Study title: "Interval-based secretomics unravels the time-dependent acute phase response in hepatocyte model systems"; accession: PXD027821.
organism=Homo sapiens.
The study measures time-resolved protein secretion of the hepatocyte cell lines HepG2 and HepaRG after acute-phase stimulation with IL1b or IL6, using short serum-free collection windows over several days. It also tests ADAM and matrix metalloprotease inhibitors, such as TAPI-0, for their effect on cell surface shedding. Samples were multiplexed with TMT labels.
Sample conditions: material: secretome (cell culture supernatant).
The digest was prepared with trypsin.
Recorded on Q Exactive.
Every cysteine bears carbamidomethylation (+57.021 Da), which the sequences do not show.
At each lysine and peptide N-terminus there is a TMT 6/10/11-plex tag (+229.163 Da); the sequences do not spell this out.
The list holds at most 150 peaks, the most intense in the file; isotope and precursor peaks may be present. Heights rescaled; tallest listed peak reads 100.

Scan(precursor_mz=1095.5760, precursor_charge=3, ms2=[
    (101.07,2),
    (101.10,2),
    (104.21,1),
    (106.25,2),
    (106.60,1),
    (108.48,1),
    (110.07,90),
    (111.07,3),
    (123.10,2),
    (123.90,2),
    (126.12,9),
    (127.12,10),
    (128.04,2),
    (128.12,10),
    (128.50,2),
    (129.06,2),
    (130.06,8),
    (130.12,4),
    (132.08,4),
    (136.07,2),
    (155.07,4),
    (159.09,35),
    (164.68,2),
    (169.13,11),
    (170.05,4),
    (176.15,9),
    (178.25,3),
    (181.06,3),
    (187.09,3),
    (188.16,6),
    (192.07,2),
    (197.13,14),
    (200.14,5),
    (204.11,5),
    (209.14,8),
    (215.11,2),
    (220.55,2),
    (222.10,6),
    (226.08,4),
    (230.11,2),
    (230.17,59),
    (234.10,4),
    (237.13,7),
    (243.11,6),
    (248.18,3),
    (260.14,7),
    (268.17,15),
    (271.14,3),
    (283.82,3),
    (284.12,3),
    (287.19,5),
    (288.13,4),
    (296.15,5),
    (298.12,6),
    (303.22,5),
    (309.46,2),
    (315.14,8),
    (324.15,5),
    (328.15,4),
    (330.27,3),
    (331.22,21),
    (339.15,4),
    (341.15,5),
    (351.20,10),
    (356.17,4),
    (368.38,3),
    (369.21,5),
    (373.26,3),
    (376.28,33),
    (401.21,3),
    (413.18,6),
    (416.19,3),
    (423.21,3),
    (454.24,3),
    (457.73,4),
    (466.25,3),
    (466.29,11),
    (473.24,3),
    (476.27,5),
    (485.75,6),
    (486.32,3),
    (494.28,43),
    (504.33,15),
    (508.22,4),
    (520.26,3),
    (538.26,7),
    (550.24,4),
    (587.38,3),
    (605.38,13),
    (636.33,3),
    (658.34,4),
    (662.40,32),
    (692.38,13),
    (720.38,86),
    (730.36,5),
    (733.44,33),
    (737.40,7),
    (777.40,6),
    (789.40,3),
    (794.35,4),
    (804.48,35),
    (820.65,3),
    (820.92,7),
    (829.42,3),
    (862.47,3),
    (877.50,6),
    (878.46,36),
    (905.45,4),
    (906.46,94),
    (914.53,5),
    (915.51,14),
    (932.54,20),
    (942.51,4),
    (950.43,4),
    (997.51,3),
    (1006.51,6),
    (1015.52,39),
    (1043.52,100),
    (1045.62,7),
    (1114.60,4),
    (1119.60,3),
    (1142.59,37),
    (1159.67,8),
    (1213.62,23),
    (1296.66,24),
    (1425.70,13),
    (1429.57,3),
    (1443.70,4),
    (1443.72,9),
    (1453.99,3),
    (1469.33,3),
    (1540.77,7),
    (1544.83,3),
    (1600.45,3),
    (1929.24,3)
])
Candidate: TYPEWHVATEPVATWQNIQAAGTQK (prob. 99%)
Formula: C144[13C]8H228N36[15N]2O43
Theoretical neutral mass: 3283.7032 Da
Error: +0.9 ppm
Matched intensity: 79%
Backbone bonds with an ion: 19 of 24
Source protein: Deoxyguanosine kinase, mitochondrial (DGUOK, Q16854)
Species: Homo sapiens
Measured neutral mass: 3283.706 Da
Residues whose order the peaks leave open: P3-E4, T9-E10, V12-T14, W15-Q16
Ions assigned: b6 at 1043.52, b5 at 906.46, H immonium at 110.07, b4 at 720.38, whole tag at 230.17, b2 at 494.28, a6 at 1015.52, b7 at 1142.59, a5 at 878.46, W immonium at 159.09, y6 at 804.48, y1 at 376.28, y5 at 733.44, y4 at 662.40, b9-H2O at 1296.66, b8 at 1213.62, b1 at 331.22, y7 at 932.54, int PVA at 268.17, y2 at 504.33, y7-NH3 at 915.51, int PV at 197.13, a4 at 692.38, y3 at 605.38, b10-H2O at 1425.70, a2 at 466.29, reporter at 128.12, reporter at 127.12, b10 at 1443.72, reporter at 126.12, int HV-CO at 209.14, int WQ at 315.14, y9 at 1159.67, y11^2 at 737.40, int HV at 237.13, y8 at 1045.62, b11 at 1540.77, int TW-CO at 260.14, int QN at 243.11, int PEW at 413.18, int WH at 324.15, int WH-CO at 296.15, b2-H2O at 476.27, a1 at 303.22, int PVAT at 369.21, y7-H2O at 914.53, int TEP at 328.15, int TW at 288.13, int PEWH at 550.24, int WHV at 423.21, int TWQ at 416.19, y2-H2O at 486.32, int VATE at 401.21, int QAA at 271.14, int QN-CO at 215.11, int TQ at 230.11